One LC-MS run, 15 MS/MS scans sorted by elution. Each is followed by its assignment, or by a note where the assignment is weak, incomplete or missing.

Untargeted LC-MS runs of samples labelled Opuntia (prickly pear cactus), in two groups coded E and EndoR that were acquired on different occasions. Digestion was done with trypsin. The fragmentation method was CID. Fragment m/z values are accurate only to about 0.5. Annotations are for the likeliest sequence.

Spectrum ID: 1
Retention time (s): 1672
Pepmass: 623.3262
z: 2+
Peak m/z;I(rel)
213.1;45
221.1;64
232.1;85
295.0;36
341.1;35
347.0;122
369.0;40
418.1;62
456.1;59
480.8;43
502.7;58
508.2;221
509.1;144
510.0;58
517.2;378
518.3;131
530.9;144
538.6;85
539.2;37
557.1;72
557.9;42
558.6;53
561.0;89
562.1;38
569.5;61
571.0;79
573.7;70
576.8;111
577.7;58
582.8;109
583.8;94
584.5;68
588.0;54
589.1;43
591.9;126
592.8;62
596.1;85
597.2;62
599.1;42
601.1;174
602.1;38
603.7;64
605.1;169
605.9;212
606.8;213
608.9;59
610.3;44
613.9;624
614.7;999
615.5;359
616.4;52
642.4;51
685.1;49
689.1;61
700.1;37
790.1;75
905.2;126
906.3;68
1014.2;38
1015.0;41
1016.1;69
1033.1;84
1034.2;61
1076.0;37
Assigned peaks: 232.1 = y2, 347.0 = y3, 561.0 = y5, 689.1 = y6, 790.1 = y7, 905.2 = y8, 1033.1 = y9, 517.2 = y9^2, 573.7 = y10^2, 213.1 = b2, 341.1 = b3, 456.1 = b4, 557.1 = b5, 685.1 = b6, 1014.2 = b9, 508.2 = y9-H2O^2, 613.9 = parent-H2O^2, 562.1 = y5 13C, 906.3 = y8 13C, 1034.2 = y9 13C
Assignment: VLQDTQTIDGR, 99%
Monoisotopic mass: 1244.6361 Da | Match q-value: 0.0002

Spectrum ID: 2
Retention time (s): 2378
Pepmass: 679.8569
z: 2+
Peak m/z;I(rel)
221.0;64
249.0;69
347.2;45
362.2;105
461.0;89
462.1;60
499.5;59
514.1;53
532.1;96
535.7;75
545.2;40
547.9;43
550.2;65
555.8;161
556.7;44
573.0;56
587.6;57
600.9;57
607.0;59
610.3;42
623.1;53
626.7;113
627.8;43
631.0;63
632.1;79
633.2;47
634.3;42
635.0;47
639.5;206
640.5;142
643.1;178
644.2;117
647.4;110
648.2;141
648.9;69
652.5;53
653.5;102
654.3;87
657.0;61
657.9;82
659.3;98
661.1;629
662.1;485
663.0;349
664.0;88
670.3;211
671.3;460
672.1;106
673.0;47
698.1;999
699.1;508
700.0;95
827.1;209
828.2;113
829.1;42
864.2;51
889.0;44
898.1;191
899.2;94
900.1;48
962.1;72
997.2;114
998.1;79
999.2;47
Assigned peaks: 698.1 = y7, 827.1 = y8, 898.1 = y9, 997.2 = y10, 555.8 = y11^2, 249.0 = b2, 362.2 = b3, 461.0 = b4, 532.1 = b5, 661.1 = b6, 514.1 = b5-H2O, 643.1 = b6-H2O, 221.0 = a2, 699.1 = y7 13C, 828.2 = y8 13C, 899.2 = y9 13C, 998.1 = y10 13C
Assignment: TFIVAEPGPQGSR, 99%
Monoisotopic mass: 1357.6990 Da | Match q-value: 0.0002

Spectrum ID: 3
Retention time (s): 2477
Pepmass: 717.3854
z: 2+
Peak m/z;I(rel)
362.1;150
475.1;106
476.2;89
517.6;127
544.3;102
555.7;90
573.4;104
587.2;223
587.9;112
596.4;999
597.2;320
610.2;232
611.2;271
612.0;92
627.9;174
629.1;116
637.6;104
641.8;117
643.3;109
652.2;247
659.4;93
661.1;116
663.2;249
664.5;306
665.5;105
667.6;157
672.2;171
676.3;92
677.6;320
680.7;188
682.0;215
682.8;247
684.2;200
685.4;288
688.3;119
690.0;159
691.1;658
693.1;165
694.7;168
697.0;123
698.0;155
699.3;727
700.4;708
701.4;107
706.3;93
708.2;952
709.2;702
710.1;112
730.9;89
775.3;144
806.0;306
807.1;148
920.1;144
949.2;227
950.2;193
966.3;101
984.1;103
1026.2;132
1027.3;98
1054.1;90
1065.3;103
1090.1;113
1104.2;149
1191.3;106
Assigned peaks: 573.4 = y5, 596.4 = y10^2, 661.1 = y11^2, 708.2 = parent-H2O^2
Assignment: IENKNDFELALK, 85%; or none of these, 15%
Monoisotopic mass: 1432.7562 Da | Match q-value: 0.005

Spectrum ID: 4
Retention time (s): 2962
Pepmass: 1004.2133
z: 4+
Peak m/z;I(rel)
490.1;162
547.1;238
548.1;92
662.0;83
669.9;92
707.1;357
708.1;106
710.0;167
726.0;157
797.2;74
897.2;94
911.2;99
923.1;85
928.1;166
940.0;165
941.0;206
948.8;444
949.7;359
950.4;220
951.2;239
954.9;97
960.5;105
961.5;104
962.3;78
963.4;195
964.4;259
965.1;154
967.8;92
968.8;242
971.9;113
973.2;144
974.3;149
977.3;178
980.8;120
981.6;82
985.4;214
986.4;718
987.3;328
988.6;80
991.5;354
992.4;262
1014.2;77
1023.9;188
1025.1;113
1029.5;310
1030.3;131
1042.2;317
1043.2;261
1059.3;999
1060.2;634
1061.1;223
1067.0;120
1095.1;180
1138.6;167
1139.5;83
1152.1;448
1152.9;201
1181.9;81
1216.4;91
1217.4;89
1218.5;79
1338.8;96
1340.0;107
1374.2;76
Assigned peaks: 1059.3 = y19^2, 707.1 = y19^3, 1095.1 = y20^2, 1152.1 = y21^2, 1216.4 = y22^2, 1374.2 = y25^2, 991.5 = y27^3, 948.8 = b18^2, 940.0 = b18-H2O^2, 988.6 = b19-H2O^2, 1029.5 = y28^3 or y9-H2O, 1338.8 = y24^2 or b13
Assignment: QAEAAESQLNPQADEENAPQVNSSVETETNKDLEEAK, 90%
Monoisotopic mass: 4012.8257 Da | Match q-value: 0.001

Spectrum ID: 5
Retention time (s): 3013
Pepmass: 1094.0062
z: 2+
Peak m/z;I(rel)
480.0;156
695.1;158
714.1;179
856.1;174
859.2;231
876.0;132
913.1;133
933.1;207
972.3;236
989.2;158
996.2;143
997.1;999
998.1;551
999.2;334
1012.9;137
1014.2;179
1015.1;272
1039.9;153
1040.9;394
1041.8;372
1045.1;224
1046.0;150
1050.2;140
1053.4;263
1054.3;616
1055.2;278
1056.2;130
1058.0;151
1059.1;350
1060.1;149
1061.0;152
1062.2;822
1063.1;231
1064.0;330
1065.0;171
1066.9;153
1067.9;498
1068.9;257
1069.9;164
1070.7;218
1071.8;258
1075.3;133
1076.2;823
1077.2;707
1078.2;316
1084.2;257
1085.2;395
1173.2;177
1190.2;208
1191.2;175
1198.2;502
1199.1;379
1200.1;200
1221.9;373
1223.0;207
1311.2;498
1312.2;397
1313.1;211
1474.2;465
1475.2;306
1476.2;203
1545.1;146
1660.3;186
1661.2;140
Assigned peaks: 480.0 = y4, 714.1 = y6, 997.1 = y9, 1084.2 = y10, 1198.2 = y11, 1311.2 = y12, 876.0 = b8, 989.2 = b9, 1190.2 = b11, 695.1 = b7-H2O, 859.2 = b8-NH3, 972.3 = b9-NH3, 1173.2 = b11-NH3, 1085.2 = parent-H2O^2, 998.1 = y9 13C, 1191.2 = b11 13C, 1199.1 = y11 13C, 1312.2 = y12 13C
Assignment: TPTEVNAYLNSPGEYASAM(ox)R, 90%
Monoisotopic mass: 2185.9950 Da | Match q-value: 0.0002

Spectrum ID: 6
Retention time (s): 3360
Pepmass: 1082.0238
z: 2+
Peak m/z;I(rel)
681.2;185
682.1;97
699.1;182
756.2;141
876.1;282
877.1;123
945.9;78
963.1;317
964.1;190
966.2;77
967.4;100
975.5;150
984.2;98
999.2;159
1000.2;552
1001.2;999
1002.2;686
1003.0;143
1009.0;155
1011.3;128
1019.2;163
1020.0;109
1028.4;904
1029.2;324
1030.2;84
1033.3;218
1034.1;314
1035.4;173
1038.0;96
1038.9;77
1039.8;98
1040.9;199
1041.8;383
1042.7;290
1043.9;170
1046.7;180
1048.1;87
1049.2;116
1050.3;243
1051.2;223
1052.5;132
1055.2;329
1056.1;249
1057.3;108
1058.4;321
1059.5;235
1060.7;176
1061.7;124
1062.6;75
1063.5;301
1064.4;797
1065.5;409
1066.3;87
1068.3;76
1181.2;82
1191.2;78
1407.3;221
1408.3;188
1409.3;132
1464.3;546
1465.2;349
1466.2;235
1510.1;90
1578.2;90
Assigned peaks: 1068.3 = y8, 756.2 = b7
Assignment: IHYATIGPLESDTTYYYR, 90%
Monoisotopic mass: 2162.0320 Da | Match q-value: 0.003

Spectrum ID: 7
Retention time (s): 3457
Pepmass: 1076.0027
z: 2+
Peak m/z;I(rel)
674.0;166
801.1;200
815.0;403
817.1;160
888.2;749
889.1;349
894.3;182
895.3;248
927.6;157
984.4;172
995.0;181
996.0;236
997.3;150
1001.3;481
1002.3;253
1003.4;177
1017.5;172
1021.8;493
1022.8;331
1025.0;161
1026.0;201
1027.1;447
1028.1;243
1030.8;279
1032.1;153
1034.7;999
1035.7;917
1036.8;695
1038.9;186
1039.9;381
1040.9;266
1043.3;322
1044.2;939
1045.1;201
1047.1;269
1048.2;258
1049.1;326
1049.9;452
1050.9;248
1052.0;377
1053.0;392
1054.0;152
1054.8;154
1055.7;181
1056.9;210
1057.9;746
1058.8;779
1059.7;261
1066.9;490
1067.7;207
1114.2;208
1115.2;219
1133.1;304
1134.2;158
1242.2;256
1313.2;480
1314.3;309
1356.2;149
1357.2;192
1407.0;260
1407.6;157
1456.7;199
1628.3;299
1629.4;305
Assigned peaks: 801.1 = y6, 888.2 = y7, 1001.3 = y8, 1114.2 = y9, 1242.2 = y10, 1313.2 = y11, 1628.3 = y14, 815.0 = y14^2, 674.0 = b6-NH3, 1066.9 = parent-H2O^2, 889.1 = y7 13C, 1002.3 = y8 13C, 1314.3 = y11 13C, 1629.4 = y14 13C
Assignment: QM(ox)SC(cam)PAM(ox)AQLLSNTLYYK, 90%
Monoisotopic mass: 2149.9846 Da | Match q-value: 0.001

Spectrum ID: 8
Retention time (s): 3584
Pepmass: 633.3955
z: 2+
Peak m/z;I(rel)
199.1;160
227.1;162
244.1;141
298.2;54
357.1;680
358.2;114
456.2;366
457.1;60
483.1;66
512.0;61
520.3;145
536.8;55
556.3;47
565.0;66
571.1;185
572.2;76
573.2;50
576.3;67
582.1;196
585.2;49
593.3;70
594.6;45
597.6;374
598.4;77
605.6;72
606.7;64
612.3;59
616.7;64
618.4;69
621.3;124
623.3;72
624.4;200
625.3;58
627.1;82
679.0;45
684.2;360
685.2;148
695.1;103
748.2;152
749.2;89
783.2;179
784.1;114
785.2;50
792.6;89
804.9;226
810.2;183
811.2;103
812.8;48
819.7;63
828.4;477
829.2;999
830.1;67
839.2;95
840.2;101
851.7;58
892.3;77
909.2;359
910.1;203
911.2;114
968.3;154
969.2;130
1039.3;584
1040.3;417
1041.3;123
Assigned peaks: 357.1 = y3, 456.2 = y4, 571.1 = y5, 684.2 = y6, 783.2 = y7, 968.3 = y9, 1039.3 = y10, 520.3 = y10^2, 227.1 = b2, 483.1 = b5, 582.1 = b6, 695.1 = b7, 810.2 = b8, 909.2 = b9, 565.0 = b6-NH3, 892.3 = b9-NH3, 199.1 = a2, 624.4 = parent-H2O^2, 358.2 = y3 13C, 457.1 = y4 13C, 572.2 = y5 13C, 685.2 = y6 13C, 784.1 = y7 13C, 811.2 = b8 13C, 910.1 = b9 13C, 1040.3 = y10 13C
Assignment: LIAGQVLDVPLK, 99%
Monoisotopic mass: 1264.7755 Da | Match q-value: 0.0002

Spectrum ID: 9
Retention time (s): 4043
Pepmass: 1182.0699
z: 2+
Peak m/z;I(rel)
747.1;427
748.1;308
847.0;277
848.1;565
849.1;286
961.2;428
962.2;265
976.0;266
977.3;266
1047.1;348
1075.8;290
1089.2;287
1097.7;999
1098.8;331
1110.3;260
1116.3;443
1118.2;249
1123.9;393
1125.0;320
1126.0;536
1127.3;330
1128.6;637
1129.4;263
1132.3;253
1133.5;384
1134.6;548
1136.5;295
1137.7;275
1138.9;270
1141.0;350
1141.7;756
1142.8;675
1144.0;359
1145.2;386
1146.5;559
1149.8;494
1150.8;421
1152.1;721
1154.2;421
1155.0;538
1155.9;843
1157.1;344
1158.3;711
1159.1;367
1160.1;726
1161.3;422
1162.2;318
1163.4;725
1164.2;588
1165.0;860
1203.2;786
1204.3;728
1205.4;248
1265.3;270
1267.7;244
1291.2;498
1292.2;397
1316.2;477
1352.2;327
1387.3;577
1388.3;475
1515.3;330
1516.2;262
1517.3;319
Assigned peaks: 747.1 = y7, 848.1 = y8, 961.2 = y9, 1089.2 = y10, 1203.2 = y11, 1316.2 = y12, 1387.3 = y13, 1075.8 = y20^2, 1132.3 = y21^2, 847.0 = b8, 976.0 = b9, 1047.1 = b10, 1160.1 = b11, 1515.3 = b14, 849.1 = y8 13C, 962.2 = y9 13C, 1161.3 = b11 13C, 1204.3 = y11 13C, 1388.3 = y13 13C, 1516.2 = b14 13C
Assignment: VLAM(ox)ESEAEALNQLTGDELEGK, 90%
Monoisotopic mass: 2362.1210 Da | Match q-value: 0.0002

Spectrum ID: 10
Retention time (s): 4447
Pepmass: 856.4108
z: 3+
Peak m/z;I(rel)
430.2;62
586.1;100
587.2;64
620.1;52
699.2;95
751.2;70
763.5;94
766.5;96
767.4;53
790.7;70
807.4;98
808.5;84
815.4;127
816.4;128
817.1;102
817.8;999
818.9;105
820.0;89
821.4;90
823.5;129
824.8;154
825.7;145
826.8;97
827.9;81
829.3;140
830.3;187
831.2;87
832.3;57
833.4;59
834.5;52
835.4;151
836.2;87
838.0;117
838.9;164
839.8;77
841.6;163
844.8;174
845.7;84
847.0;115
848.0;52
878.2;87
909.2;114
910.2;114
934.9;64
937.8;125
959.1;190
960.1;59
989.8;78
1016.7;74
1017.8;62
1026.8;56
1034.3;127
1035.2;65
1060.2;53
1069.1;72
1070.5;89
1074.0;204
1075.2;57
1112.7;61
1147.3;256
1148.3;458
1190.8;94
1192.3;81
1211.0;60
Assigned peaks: 430.2 = y4, 586.1 = y6, 699.2 = y7, 1034.3 = y10, 909.2 = y17^2, 1074.0 = y20^2, 1190.8 = y22^2, 934.9 = b16^2, 1211.0 = b22^2, 1147.3 = y11 or y21^2, 1035.2 = y10 13C
Assignment: WSFDDVTVHDM(ox)ALGDYIGVSPVK, 99%
Monoisotopic mass: 2566.2050 Da | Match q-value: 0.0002

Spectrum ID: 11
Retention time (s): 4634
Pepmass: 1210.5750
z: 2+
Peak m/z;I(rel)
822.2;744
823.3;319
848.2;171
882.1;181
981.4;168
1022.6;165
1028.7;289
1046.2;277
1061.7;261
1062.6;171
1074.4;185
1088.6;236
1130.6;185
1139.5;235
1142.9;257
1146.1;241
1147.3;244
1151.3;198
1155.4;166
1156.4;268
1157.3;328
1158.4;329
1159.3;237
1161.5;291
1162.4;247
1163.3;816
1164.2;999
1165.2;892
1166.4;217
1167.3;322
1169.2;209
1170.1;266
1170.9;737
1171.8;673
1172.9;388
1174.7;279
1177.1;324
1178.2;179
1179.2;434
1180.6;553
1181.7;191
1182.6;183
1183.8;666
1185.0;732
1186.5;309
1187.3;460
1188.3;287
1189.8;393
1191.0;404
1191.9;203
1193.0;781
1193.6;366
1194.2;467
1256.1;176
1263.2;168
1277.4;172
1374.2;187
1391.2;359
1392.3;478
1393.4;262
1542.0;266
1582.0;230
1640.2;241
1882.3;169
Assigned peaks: 822.2 = y8, 1164.2 = y11, 1277.4 = y12, 1391.2 = y13, 882.1 = b7, 1256.1 = b10, 1147.3 = y11-NH3, 823.3 = y8 13C, 1165.2 = y11 13C
Assignment: DM(ox)LYNQTFNLDQVSFAAEGLK, 35%; or DM(ox)LYNQTFNLDQVSFAAEGIK, 35%; or none of these, 30%

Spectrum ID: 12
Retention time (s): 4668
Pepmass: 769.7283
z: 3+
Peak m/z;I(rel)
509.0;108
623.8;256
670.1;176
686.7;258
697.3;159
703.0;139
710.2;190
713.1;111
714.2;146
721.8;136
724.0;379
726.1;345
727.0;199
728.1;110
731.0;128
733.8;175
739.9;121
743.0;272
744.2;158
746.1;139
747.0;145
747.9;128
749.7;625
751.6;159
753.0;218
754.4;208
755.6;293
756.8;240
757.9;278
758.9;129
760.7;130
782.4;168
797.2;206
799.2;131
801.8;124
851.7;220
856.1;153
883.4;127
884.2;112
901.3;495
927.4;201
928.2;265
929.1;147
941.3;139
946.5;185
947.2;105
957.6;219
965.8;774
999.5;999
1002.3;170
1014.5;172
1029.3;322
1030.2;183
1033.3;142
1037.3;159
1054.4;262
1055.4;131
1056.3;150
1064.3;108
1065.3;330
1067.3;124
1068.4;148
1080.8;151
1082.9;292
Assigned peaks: 726.1 = y7, 733.8 = y14^2, 1002.3 = b20^2, 727.0 = y7 13C
Assignment: LAEGGTAIQLILDQSAGC(cam)GFASK, 90%
Monoisotopic mass: 2306.1576 Da | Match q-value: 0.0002

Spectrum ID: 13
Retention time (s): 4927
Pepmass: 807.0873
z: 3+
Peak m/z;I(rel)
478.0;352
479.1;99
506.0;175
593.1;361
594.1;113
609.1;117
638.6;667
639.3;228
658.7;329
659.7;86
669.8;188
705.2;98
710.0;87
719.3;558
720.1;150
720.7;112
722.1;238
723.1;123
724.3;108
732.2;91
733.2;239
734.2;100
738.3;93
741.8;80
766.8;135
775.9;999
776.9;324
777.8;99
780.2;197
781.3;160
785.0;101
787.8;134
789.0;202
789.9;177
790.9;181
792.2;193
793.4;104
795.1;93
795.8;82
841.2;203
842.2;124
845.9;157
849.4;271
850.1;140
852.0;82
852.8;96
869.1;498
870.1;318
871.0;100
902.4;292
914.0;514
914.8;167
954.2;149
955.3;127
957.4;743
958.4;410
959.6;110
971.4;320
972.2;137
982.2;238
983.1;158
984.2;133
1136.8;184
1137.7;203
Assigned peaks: 478.0 = y4, 593.1 = y5, 722.1 = y6, 869.1 = y7, 982.2 = y8, 733.2 = y13^2, 841.2 = b7, 954.2 = b8, 669.8 = b12^2, 719.3 = b13^2, 775.9 = b14^2, 849.4 = b15^2, 914.0 = b16^2, 971.4 = b17^2, 1136.8 = b20^2, 479.1 = y4 13C, 594.1 = y5 13C, 723.1 = y6 13C, 842.2 = b7 13C, 870.1 = y7 13C, 983.1 = y8 13C
Assignment: RDEDLLVLPTDAVLFEDPSFK, 90%
Monoisotopic mass: 2418.2319 Da | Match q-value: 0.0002

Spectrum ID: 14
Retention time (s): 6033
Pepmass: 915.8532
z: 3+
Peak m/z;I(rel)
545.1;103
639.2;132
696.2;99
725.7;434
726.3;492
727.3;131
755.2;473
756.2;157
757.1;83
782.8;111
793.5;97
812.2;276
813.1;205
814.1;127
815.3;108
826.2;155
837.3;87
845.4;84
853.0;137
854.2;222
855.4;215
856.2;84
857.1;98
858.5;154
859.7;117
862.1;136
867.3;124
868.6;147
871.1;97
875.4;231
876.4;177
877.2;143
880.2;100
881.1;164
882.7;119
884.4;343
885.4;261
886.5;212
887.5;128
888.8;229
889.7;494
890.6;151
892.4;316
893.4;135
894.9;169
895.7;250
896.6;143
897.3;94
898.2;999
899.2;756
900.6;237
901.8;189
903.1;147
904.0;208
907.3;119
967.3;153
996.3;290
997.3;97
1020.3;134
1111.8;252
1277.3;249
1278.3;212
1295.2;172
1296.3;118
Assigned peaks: 545.1 = y4, 755.2 = y6, 812.2 = y7, 996.3 = y9, 726.3 = y13^2, 854.2 = y16^2, 826.2 = b9, 875.4 = b18^2, 967.3 = b20^2, 907.3 = b10-H2O or y8-H2O, 756.2 = y6 13C, 997.3 = y9 13C
Assignment: SIPALASGEVLGSLPPIFAIGPLC(cam)PLR, 90%
Monoisotopic mass: 2744.5299 Da | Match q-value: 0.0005

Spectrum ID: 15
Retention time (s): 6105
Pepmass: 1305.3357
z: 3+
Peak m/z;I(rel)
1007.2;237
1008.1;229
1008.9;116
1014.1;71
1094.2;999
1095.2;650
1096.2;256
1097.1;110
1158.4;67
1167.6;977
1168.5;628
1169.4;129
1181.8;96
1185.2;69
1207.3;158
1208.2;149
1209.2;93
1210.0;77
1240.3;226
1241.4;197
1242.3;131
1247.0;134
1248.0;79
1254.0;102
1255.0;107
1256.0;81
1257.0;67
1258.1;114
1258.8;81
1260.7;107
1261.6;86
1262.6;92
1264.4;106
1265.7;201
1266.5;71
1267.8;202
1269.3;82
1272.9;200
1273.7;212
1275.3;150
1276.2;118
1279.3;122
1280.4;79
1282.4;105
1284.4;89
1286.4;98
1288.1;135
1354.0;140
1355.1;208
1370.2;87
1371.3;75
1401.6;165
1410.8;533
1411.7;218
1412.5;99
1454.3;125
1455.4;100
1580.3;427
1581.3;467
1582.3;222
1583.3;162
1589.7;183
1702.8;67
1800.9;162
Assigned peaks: 1007.2 = y8, 1094.2 = y9, 1207.3 = y10, 1167.6 = y20^2, 1272.9 = y22^2, 1702.8 = y31^2, 1354.0 = b27^2, 1410.8 = b28^2, 1454.3 = b29^2, 1158.4 = y20-H2O^2, 1401.6 = b28-H2O^2, 1580.3 = b17 or y29-H2O^2, 1095.2 = y9 13C, 1208.2 = y10 13C
Assignment: SAGVPVILDAGGM(ox)DAPLPPELLSYVDILSPNESELYR, 60%; or none of these, 40%